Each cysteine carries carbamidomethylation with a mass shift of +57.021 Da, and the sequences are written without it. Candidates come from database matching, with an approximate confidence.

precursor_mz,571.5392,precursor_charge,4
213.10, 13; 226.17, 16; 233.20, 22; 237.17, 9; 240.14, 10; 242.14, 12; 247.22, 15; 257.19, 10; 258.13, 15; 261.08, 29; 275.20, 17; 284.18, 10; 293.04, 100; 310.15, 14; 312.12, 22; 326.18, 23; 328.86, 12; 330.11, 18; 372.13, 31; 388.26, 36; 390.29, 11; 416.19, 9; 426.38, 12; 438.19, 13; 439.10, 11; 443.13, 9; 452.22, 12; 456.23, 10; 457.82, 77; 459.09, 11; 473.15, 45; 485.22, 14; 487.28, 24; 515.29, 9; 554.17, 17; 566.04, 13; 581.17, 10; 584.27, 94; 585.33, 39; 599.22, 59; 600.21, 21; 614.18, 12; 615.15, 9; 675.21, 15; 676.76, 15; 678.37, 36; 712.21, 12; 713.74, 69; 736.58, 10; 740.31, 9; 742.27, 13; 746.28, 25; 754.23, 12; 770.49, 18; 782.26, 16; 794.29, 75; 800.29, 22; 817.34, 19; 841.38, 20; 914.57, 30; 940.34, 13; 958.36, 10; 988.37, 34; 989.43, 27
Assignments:
258.13  y2-NH3+
275.20  y2+
372.13  b3+
388.26  y3+
485.22  b4+
487.28  y4+
584.27  y5+
585.33  y5+ M+1
614.18  b5+
736.58  b12++
742.27  b6+
794.29  b13++
841.38  b14-H2O++
988.37  b8+
989.43  b8+ M+1
Top hit: YAHLEQMDPKEEDIPVLQK
Estimated confidence: high
Formula: C101H159N25O33S; Precursor error: +1.1 ppm; Backbone bonds with an ion: 11 of 18; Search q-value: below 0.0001; From protein: Uncharacterized protein YpgR (ypgR, P54169); Position in protein: 224-242; Stretches of unproven order: Y1-H3, M7-D8, P9-E12, Q18-K19

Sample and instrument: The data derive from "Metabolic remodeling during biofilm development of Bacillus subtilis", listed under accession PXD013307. Biological source: Bacillus subtilis subsp. subtilis NCIB 3610 = ATCC 6051 = DSM 10. The proteins were cleaved with trypsin. Dissociation method: HCD. Expect fragment mass errors of up to 0.5 m/z.